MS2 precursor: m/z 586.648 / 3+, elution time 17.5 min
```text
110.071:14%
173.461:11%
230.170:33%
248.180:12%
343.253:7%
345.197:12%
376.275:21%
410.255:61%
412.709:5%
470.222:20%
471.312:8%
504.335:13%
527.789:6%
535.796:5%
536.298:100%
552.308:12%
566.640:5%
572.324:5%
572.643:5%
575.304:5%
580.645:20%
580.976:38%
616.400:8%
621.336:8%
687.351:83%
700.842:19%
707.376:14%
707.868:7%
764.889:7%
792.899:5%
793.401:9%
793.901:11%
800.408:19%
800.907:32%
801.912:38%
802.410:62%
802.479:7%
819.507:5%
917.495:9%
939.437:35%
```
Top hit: (tmt)-DINDHDWTRK(tmt) (confident, 99%)
Mods: a TMT 6/10/11-plex tag on the N-terminus and a TMT 6/10/11-plex tag on K10; Matched intensity: 61%; Bond coverage: 6 of 9; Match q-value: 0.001; Source protein: Semenogelin-2 (SEMG2, Q02383); Location: 72-81; Observed mass: 1756.922 Da; Termini: one end was not made by the enzyme; Order not fixed by the main ion series: I2-N3, W7-R9
Peak assignments:
Imm-H 110.071
whole tag 230.170
b1+ 345.197
y1+ 376.275
y4++ 410.255
b5++ 412.709
b6++ 470.222
y6-NH3++ 527.789
y6++ 536.298
b3+ 572.324
parent-H2O+++ 580.645
parent-NH3+++ 580.976
y3-NH3+ 616.400
b4+ 687.351
y9++ 707.376
y4-NH3+ 802.479
y4+ 819.507
b6+ 939.437

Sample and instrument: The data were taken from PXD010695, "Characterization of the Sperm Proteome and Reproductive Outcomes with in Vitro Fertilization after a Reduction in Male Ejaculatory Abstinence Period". Source species: Homo sapiens. Conditions of this sample: material: sperm from semen; clinical group: normal. Proteins were subjected to digestion with trypsin. The spectra come from Orbitrap Fusion, and fragmentation was by HCD.